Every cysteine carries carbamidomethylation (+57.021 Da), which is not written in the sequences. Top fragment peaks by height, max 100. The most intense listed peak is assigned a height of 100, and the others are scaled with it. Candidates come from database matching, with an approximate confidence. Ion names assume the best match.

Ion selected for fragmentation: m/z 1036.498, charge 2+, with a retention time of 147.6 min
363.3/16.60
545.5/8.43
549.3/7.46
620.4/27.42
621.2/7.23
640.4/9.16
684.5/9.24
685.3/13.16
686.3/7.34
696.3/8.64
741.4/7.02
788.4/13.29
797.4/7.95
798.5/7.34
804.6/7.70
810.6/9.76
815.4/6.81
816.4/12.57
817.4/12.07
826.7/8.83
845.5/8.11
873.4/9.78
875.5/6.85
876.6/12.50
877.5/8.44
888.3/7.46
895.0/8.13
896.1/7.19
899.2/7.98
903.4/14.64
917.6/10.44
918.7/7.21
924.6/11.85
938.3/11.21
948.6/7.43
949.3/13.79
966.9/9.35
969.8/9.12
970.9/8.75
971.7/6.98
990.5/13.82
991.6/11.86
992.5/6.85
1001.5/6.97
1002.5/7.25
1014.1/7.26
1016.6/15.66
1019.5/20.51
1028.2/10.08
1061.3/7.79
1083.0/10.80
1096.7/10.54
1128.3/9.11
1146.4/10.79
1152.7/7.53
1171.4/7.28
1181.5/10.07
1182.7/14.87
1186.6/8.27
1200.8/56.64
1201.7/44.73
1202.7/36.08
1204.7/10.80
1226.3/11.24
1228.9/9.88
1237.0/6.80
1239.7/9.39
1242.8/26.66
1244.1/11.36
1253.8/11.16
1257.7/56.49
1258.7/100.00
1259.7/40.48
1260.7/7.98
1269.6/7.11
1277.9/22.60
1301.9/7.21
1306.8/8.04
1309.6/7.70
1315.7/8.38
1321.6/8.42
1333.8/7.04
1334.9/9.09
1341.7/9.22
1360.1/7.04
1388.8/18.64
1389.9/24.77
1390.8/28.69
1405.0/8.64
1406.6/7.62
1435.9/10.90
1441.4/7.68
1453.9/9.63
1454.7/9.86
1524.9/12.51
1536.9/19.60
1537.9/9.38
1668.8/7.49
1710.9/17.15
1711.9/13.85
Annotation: 363.3 (y3), 549.3 (y4), 620.4 (y5), 804.6 (y7), 875.5 (y8), 990.5 (y9), 1200.8 (y11), 1257.7 (y12), 1388.8 (y13), 815.4 (b6), 1182.7 (y11-H2O), 1239.7 (y12-H2O), 797.4 (b6-H2O), 1321.6 (b12-H2O), 621.2 (y5 M+1), 1201.7 (y11 M+1)
First choice: LYEMFMGPLDAAIAWSEK
Certainty: 0.99
Monoisotopic mass: 2070.9795 Da
Bonds covered: 9 of 17
Species: Staphylococcus aureus
Measured neutral mass: 2070.981 Da
Stretches of unproven order: L1-F5, P8-L9, A12-I13, S16-K18

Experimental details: Species: Staphylococcus aureus subsp. aureus str. Newman. The proteins were cleaved with trypsin. Fragmentation type: CID. Expect fragment mass errors of up to 0.5 m/z.